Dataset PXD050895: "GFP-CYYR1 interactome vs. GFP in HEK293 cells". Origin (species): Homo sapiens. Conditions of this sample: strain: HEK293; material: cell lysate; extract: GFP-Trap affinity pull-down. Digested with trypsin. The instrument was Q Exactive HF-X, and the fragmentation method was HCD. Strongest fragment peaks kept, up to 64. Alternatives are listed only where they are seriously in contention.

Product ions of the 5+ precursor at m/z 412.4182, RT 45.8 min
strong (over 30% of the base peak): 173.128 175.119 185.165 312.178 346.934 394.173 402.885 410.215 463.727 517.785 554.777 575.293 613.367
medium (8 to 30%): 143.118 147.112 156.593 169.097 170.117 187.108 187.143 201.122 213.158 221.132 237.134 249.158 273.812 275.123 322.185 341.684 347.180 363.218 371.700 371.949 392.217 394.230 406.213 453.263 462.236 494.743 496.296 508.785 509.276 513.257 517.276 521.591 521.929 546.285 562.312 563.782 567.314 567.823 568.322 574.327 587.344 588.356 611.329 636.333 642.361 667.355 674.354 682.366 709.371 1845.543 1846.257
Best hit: GVRFDVHDVTLHADAIHR - 0.99
PTMs: none
Error: -0.4 ppm
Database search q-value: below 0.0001
Source protein: Elongation factor 2 (EEF2, P13639)
Species: Homo sapiens
Observed mass: 2057.055 Da
Marked peaks:
m/z 175.119: y1
m/z 312.178: y2
m/z 156.593: y2(2+)
m/z 496.296: y4
m/z 611.329: y5
m/z 682.366: y6
m/z 341.684: y6(2+)
m/z 410.215: y7(2+)
m/z 273.812: y7(3+)
m/z 517.276: y9(2+)
m/z 462.236: y12(3+)
m/z 575.293: b5
m/z 674.354: b6
m/z 406.213: b7(2+)
m/z 463.727: b8(2+)
m/z 513.257: b9(2+)
m/z 563.782: b10(2+)
m/z 521.591: b14(3+)
m/z 554.777: b10-H2O(2+)
m/z 322.185: internal-LHA
m/z 521.929: b14(3+) 13C